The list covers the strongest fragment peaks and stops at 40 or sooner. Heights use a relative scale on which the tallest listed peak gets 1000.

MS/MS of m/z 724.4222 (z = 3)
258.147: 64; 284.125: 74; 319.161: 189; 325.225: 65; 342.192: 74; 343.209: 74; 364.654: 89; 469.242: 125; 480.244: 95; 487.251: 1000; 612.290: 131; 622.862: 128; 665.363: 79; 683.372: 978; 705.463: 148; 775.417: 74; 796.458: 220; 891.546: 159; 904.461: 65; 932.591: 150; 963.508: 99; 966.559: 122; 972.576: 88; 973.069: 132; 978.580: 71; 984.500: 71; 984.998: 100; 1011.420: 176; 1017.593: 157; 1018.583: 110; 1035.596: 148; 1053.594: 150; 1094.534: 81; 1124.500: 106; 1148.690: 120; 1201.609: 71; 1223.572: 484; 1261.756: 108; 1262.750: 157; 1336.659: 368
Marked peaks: y5 = 487.25, y7 = 683.37, y8 = 796.46, y3 = 319.16, b17^2 = 891.55, y11 = 1053.59, b9 = 932.59, y11-H2O = 1035.60, y19^2+i = 973.07, b12-H2O^2 = 622.86, y10 = 966.56, int PVPAN[Deamidated] = 480.24, y19^2 = 972.58, int PAN[Deamidated] = 284.13, y7^2 = 342.19, int PVK = 325.23, int SGL = 258.15
Plausible peptides:
1. VQPVKPVALWSGLLPVPAN[Deamidated]GK, fairly high
Mods: deamidation on N19 | Precursor error: -3.1 ppm | Order not fixed by the main ion series: V1-Q2, P3-L9, G12-L13, P15-V16, N19-K21

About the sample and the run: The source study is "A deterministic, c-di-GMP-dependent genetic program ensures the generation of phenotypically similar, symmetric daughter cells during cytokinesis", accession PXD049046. The sample is from Myxococcus xanthus. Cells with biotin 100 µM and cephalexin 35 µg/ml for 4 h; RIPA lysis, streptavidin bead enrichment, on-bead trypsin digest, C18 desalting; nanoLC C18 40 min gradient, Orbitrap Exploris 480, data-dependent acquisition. Recorded for this sample: material: cells; treatment: biotin 100 µM and cephalexin 35 µg/ml; time: 4 h; medium: 1% CTT liquid medium; extract: streptavidin enrichment of biotinylated proteins, on-bead tryptic digest. The protease here was trypsin. Instrument used: Orbitrap Exploris 480. Fragmentation used: HCD.